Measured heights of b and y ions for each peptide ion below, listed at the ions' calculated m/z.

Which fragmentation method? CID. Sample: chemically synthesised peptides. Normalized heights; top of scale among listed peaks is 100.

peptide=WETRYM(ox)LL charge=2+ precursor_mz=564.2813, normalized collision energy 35
245.186  9 "y2", 287.143  1 "b4²⁺"
316.129  13 "b2", 356.197  1 "y5²⁺"
368.674  1 "b5²⁺", 392.221  2 "y3"
417.177  3 "b3", 442.192  11 "b6²⁺"
471.242  1 "y7²⁺", 498.734  63 "b7²⁺"
555.285  100 "y4", 573.278  5 "b4"
711.386  4 "y5", 736.341  3 "b5"
812.433  43 "y6", 883.377  18 "b6"
941.476  5 "y7", 996.461  7 "b7"

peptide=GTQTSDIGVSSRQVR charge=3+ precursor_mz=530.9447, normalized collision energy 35
159.076  3 "b2", 175.119  1 "y1"
201.627  1 "y3²⁺", 274.187  1 "y2"
279.677  1 "y4²⁺", 287.135  3 "b3"
323.193  1 "y5²⁺", 366.709  5 "y6²⁺"
388.183  8 "b4", 402.246  1 "y3"
416.243  2 "y7²⁺", 444.754  14 "y8²⁺"
475.215  3 "b5", 501.296  13 "y9²⁺"
558.810  20 "y10²⁺", 590.242  1 "b6"
595.294  1 "b12²⁺", 602.326  50 "y11²⁺"
645.379  1 "y5", 652.849  100 "y12²⁺"
659.323  1 "b13²⁺", 703.326  11 "b7"
708.857  11 "b14²⁺", 716.879  41 "y13²⁺"
732.411  2 "y6", 760.347  1 "b8"
767.403  1 "y14²⁺", 831.480  1 "y7"
859.416  1 "b9", 888.501  1 "y8"
946.448  1 "b10", 1033.480  1 "b11"
1203.644  1 "y11"

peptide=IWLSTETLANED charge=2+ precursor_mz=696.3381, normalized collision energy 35
263.087  22 "y2", 300.171  19 "b2"
377.130  45 "y3", 413.255  40 "b3"
448.167  55 "y4", 500.287  19 "b4"
561.251  39 "y5", 601.334  17 "b5"
662.299  62 "y6", 730.377  45 "b6"
791.342  27 "y7", 831.425  32 "b7"
892.389  24 "y8", 944.509  100 "b8"
979.421  66 "y9", 1015.546  88 "b9"
1092.505  5 "y10", 1129.589  61 "b10"
1258.631  5 "b11", 1278.585  1 "y11"

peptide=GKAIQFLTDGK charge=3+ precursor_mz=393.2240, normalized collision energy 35
129.084  8 "b3²⁺", 147.113  4 "y1"
160.084  1 "y3²⁺", 186.124  9 "b2"
204.134  8 "y2", 210.608  4 "y4²⁺"
249.655  71 "b5²⁺", 257.161  1 "b3"
267.150  14 "y5²⁺", 319.161  7 "y3"
323.190  30 "b6²⁺", 340.684  21 "y6²⁺"
370.245  16 "b4", 379.732  100 "b7²⁺"
404.714  5 "y7²⁺", 420.209  91 "y4"
430.255  10 "b8²⁺", 461.256  2 "y8²⁺"
487.769  18 "b9²⁺", 496.774  5 "y9²⁺"
498.303  21 "b5", 516.280  6 "b10²⁺"
533.293  35 "y5", 560.822  2 "y10²⁺"
645.372  14 "b6", 680.361  41 "y6"
758.456  2 "b7", 808.420  1 "y7"
859.504  1 "b8"